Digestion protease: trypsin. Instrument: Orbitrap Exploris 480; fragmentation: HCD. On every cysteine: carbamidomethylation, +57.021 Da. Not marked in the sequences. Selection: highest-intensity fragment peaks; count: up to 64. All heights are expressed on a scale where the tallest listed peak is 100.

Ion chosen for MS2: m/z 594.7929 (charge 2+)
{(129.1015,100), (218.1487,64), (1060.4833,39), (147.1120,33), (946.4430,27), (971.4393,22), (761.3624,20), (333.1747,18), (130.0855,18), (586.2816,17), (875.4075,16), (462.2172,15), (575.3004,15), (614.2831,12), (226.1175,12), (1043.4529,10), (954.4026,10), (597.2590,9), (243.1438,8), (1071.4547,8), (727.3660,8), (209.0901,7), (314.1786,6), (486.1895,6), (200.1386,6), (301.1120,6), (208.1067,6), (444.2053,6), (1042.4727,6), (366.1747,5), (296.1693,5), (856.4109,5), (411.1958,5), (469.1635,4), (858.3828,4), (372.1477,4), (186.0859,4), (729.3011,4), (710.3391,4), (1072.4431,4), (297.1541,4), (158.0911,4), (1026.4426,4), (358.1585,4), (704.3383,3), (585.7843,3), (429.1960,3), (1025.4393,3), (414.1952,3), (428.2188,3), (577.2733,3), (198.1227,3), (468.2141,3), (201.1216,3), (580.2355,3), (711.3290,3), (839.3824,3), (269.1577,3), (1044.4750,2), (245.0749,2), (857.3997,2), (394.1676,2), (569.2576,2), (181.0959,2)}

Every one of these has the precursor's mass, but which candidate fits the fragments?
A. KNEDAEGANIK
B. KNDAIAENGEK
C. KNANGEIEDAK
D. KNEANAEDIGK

(C)

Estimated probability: 99%
Assigned peaks:
y1-H2O	129.1015
y1-NH3	130.0855
y1	147.1120
NA-CO internal	158.0911
NA internal	186.0859
y2-H2O	200.1386
y2-NH3	201.1216
y2	218.1487
b2-NH3	226.1175
b2	243.1438
ED internal	245.0749
b3-H2O	296.1693
b3-NH3	297.1541
NGE internal	301.1120
b3	314.1786
y3	333.1747
IED internal	358.1585
ANGE internal	372.1477
b4-NH3	411.1958
NGEI internal	414.1952
b4	428.2188
GEIE internal	429.1960
y4-H2O	444.2053
y4	462.2172
b5-NH3	468.2141
y5	575.3004
precursor-H2O++	585.7843
precursor-NH3++	586.2816
b6-NH3	597.2590
b6	614.2831
y6	704.3383
b7-NH3	710.3391
b7	727.3660
y7	761.3624
b8-NH3	839.3824
b8	856.4109
y8-H2O	857.3997
y8-NH3	858.3828
y8	875.4075
y9	946.4430
b9-NH3	954.4026
b9	971.4393
b10-NH3	1025.4393
b10-NH3 isotope	1026.4426
b10	1042.4727
y10-NH3	1043.4529
y10	1060.4833